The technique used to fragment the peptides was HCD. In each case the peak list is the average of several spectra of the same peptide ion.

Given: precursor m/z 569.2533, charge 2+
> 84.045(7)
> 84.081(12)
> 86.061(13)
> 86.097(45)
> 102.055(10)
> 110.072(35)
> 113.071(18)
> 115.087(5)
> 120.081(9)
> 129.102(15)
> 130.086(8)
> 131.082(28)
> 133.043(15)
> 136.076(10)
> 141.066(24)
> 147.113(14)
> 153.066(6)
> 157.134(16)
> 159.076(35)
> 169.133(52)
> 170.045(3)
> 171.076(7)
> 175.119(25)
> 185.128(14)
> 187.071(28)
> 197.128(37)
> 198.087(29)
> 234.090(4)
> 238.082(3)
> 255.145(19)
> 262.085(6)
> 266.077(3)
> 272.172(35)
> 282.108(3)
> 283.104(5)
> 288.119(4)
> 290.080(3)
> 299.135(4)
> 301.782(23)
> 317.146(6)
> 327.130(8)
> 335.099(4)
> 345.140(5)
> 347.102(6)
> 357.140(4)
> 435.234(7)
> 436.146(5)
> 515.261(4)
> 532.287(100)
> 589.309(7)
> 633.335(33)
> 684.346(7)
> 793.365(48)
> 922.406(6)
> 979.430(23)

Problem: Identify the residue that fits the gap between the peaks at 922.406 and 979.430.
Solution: The gap is 57.024, which matches glycine (G), residue mass 57.021.

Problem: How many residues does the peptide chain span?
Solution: Number of residues: 10.

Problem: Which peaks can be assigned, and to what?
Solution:
- 84.045: imm E-H2O
- 102.055: imm E
- 131.082: a2
- 133.043: imm C(cam)
- 136.076: imm Y
- 141.066: b2-H2O
- 159.076: b2
- 175.119: y1
- 187.071: internal-GE
- 198.087: b3-H2O
- 234.090: internal-C(+57.02)T-CO
- 255.145: y2-NH3
- 262.085: internal-C(+57.02)T
- 272.172: y2
- 288.119: internal-TGE
- 290.080: internal-EC(+57.02)
- 317.146: a4
- 327.130: b4-H2O
- 345.140: b4
- 347.102: internal-GEC(+57.02)
- 435.234: y3
- 515.261: y4-NH3
- 532.287: y4
- 633.335: y5
- 793.365: y6
- 922.406: y7
- 979.430: y8

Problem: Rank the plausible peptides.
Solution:
- GTGEC(+57.02)TPYPR | confident, 99%

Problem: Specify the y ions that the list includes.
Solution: y1, y2, y3, y4, y5, y6, y7 and y8.

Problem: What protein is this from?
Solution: L-Ala-D/L-Glu epimerase (ycjG, P51981), residues 41 to 50.

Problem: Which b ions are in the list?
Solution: b2 and b4.

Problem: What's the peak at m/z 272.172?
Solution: The peak at m/z 272.172 is y2: the last 2 residues (PR), charge 1+.